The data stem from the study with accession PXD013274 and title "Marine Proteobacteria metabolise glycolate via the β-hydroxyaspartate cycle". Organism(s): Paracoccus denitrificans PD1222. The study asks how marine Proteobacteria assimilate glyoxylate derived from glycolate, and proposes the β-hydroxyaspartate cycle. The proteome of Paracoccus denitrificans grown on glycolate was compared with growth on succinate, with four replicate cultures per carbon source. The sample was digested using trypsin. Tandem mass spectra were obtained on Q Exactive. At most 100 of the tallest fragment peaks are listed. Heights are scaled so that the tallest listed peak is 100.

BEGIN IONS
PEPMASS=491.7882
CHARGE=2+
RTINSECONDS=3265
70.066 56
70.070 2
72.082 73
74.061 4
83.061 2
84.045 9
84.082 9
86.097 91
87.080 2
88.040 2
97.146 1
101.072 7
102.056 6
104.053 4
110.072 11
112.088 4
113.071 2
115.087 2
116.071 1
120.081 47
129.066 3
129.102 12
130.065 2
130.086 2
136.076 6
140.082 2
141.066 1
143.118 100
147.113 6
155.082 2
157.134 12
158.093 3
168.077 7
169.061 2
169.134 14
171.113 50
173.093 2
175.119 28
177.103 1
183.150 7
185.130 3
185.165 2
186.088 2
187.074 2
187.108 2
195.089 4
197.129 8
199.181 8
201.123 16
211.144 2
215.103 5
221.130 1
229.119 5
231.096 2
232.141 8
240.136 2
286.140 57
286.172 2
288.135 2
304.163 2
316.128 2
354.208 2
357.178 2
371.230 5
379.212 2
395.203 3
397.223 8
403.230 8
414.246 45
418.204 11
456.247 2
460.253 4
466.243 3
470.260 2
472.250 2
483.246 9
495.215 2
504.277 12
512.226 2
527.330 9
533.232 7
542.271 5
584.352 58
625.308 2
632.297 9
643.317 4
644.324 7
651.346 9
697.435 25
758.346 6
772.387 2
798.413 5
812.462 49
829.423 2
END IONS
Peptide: AVDLGLPAAR (0.99)
Modifications: none | Elemental formula: C43H75N13O13 | Precursor error: +1.1 ppm | Intensity explained: 66% | Backbone bonds with an ion: 6 of 9 | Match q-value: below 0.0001 | Species: Paracoccus denitrificans | Measured neutral mass: 981.562 Da
Interpreted peaks: 70.066 is P immonium | 72.082 is V immonium | 86.097 is L/I immonium | 88.040 is D immonium | 112.088 is R-NH3 immonium | 143.118 is a2 | 158.093 is y1-NH3 | 171.113 is b2 | 175.119 is y1 | 183.150 is int. LP-CO | 187.108 is int. VD-CO | 201.123 is int. DL-CO | 211.144 is int. LP | 215.103 is int. VD | 229.119 is int. DL | 240.136 is int. PAA | 286.140 is b3 | 397.223 is y4-NH3 | 414.246 is y4 | 456.247 is b5 | 527.330 is y5 | 584.352 is y6 | 697.435 is y7 | 812.462 is y8